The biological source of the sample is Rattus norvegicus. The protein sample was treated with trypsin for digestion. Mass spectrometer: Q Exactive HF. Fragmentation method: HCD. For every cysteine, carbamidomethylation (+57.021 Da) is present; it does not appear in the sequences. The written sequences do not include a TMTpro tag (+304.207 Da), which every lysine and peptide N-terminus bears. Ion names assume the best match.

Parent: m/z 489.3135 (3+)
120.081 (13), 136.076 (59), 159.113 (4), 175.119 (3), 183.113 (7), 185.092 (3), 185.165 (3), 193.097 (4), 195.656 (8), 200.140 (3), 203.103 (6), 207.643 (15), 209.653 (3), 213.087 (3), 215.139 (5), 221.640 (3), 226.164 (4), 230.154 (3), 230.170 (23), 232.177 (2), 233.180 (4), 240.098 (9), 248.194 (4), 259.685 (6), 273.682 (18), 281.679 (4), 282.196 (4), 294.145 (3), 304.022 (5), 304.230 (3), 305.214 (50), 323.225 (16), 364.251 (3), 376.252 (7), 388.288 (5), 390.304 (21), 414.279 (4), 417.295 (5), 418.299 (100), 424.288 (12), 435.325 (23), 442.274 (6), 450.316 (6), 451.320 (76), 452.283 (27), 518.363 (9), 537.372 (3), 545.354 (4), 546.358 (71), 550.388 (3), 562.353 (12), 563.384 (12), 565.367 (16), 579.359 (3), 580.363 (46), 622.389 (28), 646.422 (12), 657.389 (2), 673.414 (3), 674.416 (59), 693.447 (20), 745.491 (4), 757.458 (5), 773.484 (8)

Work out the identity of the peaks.
y1+ +K	451.320
y1++	226.164
y2+ +E	580.363
y3+ +L	693.447
b1+ +L	418.299
b2+ +Q	546.358
b3+ +Q	674.416
b4+ +V	773.484
y2-H2O+	562.353
y2-H2O++	281.679
b3-NH3+	657.389
a1+	390.304
a2+	518.363
a3+	646.422
a4+	745.491
cleaved tag	305.214

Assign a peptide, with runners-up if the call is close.
LQQVLEK, probability 99%

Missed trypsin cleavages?
Zero.

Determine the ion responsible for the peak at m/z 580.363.
mz=580.363; ion=y2+; description=the last 2 residues (EK), charge 1+

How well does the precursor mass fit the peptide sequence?
theoretical_mz=489.3126; error=+1.7 ppm.